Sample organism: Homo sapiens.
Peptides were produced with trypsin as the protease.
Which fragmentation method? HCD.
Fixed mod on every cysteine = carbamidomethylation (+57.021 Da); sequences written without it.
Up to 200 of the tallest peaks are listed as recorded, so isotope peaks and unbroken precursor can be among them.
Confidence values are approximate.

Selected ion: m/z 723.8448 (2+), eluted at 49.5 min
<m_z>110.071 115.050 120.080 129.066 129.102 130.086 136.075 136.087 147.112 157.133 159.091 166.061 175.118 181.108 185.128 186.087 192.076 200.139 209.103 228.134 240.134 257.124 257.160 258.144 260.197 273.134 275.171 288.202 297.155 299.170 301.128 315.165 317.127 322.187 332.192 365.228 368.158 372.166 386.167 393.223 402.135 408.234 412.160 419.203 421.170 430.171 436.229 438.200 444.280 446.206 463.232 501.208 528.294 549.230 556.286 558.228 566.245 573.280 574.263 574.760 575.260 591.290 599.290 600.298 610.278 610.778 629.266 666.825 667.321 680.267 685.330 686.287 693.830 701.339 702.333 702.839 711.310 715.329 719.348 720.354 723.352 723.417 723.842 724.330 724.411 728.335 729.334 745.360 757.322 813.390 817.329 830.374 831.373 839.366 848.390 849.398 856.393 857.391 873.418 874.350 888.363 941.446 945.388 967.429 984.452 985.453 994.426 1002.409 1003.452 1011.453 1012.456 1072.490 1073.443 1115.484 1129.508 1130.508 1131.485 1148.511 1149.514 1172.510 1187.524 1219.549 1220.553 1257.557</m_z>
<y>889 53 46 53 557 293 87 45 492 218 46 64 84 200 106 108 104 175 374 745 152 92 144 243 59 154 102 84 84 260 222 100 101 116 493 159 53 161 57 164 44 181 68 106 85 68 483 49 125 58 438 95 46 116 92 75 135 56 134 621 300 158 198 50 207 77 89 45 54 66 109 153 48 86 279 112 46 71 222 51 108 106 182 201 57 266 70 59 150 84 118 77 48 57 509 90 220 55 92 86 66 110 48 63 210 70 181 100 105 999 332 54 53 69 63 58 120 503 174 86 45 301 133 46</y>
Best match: [+43.0058]-AIAHYEQQMGQK
Probability correct: 99%
Theoretical neutral mass: 1445.6721 Da; Measured neutral mass: 1445.675 Da; Order taken from the database: none
Peak annotations: immonium H (110.071); b1 (115.050); y1-H2O (129.102); y1-NH3 (130.086); immonium Y (136.075); y1 (147.112); internal IA-CO (157.133); internal AH-CO (181.108); internal IA (185.128); internal GQ (186.087); a2 (200.139); internal AH (209.103); b2 (228.134); internal QQ (257.124); y2-H2O (257.160); y2-NH3 (258.144); internal HY-CO (273.134); y2 (275.171); b3 (299.170); internal HY (301.128); y3-NH3 (315.165); internal QMG (317.127); internal IAH (322.187); y3 (332.192); internal EQQ-H2O (368.158); internal AHY (372.166); internal EQQ (386.167); a4 (408.234); internal HYE-H2O (412.160); internal YEQ (421.170); internal HYE (430.171); b4 (436.229); y4-NH3 (446.206); y4 (463.232); internal AHYE (501.208); internal YEQQ (549.230); internal HYEQ (558.228); y9-NH3++ (566.245); y5-NH3 (574.263); y9++ (574.760); y9++ 13C (575.260); y5 (591.290); b5 (599.290); b5 13C (600.298); y10++ (610.278); y10++ 13C (610.778); y11++ (666.825); y11++ 13C (667.321); precursor-NH3++ (715.329); y6 (719.348); y6 13C (720.354); precursor++ (723.842); b6 (728.335); b6 13C (729.334); y7-H2O (830.374); y7-H2O 13C (831.373); b7-NH3 (839.366); y7 (848.390); y7 13C (849.398); b7 (856.393); b7 13C (857.391); b8-NH3 (967.429); b8 (984.452); b8 13C (985.453); y8-NH3 (994.426); y8 (1011.453); y8 13C (1012.456); b9 (1115.484); y9-NH3 (1131.485); y9 (1148.511); y9 13C (1149.514); b10 (1172.510); y10 (1219.549); y10 13C (1220.553)